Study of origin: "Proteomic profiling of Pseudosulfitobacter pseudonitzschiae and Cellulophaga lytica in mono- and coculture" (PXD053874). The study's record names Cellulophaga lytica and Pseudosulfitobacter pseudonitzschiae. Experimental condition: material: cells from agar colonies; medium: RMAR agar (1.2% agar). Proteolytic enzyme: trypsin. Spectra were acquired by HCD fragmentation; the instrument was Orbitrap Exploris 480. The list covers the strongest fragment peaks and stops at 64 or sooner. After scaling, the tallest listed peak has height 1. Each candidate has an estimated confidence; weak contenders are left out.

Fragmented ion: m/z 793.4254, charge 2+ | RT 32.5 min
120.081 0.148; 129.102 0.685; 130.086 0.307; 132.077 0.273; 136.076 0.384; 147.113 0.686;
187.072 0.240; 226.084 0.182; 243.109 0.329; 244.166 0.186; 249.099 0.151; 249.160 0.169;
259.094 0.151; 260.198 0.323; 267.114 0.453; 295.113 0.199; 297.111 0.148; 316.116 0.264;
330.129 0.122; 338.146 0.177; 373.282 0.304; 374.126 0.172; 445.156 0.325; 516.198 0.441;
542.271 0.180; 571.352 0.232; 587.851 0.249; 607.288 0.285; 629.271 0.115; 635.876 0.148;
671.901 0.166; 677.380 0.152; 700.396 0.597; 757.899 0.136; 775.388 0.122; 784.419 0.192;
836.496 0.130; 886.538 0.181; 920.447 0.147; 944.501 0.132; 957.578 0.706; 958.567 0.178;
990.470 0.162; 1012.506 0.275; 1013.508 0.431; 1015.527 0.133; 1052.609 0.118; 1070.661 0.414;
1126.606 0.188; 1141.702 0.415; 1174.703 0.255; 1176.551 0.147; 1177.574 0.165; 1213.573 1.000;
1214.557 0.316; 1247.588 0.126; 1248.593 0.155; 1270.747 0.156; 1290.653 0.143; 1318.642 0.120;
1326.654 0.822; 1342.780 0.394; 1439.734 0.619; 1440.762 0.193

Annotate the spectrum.
129.102 is y1-H2O, 130.086 is y1-NH3, 147.113 is y1, 187.072 is b2, 259.094 is internal EE, 260.198 is y2, 316.116 is b3, 330.129 is internal EEA, 373.282 is y3, 445.156 is b4, 516.198 is b5, 571.352 is y10++, 607.288 is b11++, 629.271 is b6, 635.876 is y11++, 700.396 is y12++, 757.899 is y13++, 784.419 is precursor-H2O++, 886.538 is y7, 957.578 is y8, 1070.661 is y9, 1141.702 is y10, 1213.573 is b11, 1270.747 is y11, 1326.654 is b12, 1439.734 is b13

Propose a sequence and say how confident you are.
ADEEAIAERLDLIK
ID confidence: confident, 99%

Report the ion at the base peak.
Peak m/z 1213.573 -> b11: the first 11 residues (ADEEAIAERLD), charge 1+.